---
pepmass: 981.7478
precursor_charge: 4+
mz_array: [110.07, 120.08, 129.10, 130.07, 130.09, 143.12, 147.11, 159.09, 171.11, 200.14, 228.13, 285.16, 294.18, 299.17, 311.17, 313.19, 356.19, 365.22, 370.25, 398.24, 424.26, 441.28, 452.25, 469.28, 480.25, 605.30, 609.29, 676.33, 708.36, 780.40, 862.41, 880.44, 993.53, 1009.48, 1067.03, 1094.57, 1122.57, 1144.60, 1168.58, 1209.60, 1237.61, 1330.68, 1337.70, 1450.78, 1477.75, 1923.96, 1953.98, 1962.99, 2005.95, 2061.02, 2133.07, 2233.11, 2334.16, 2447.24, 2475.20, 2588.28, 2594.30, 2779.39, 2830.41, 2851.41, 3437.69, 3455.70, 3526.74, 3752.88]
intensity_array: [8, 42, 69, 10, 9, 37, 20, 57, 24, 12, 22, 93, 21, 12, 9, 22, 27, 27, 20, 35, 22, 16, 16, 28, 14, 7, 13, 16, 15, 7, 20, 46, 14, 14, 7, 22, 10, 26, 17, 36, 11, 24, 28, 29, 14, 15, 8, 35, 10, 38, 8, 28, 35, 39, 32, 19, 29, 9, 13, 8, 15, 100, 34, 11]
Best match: GINLAPSKYEAWFITTAHTEQDIKDTLTAVEDAFK
How sure: 99%
Mods: none | Theoretical neutral mass: 3922.9629 Da | Error: -0.2 ppm | Matched intensity: 82% | Cleavages seen: 24 of 34 | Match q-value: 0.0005 | Source protein: Glutamate-1-semialdehyde 2,1-aminomutase 2 (gsaB, P71084) | Residues: 391-425 | Stretches of unproven order: G1-I2, P6-E10, T16-A17, T19-D22, T28-A29
Fragment matches:
y30: 3455.70
b3: 285.16
y1-H2O: 129.10
immonium W: 159.09
y8: 880.44
immonium F: 120.08
y22: 2447.24
y18: 2061.02
a2: 143.12
y11: 1209.60
b4: 398.24
y21: 2334.16
y31: 3526.74
y13: 1450.78
y23: 2594.30
y20: 2233.11
y12: 1337.70
b5: 469.28
y3: 365.22
b11: 1144.60
b2: 171.11
b12: 1330.68
int(IN): 228.13
y10: 1094.57
int(PSK): 313.19
y2: 294.18
a4: 370.25
y1: 147.11
int(PSKYEA): 676.33
a5: 441.28
b5-NH3: 452.25
y17: 1923.96
y6: 708.36
y30-H2O: 3437.69
y4: 480.25
b13: 1477.75
y9: 993.53
b25: 2830.41
y5: 609.29
int(IN-CO): 200.14
int(NLA): 299.17
b22^2+: 1237.61
y1-NH3: 130.09
immonium H: 110.07
y25: 2851.41
int(PSKYE): 605.30

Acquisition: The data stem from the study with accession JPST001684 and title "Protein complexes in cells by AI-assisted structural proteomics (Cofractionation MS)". This sample is of Bacillus subtilis subsp. subtilis str. 168 origin. The study maps protein–protein interactions in Bacillus subtilis by combining in-cell crosslinking MS, co-fractionation MS and AlphaFold-Multimer structure prediction. In this co-fractionation dataset, lysates of cells crosslinked in vivo with DSSO and of untreated cells (three replicates each) were separated by size exclusion chromatography and fractions analysed by label-free LC-MS/MS to compare co-elution profiles. Experimental condition: strain: 168. Digestion protease: trypsin. Measured on Q Exactive.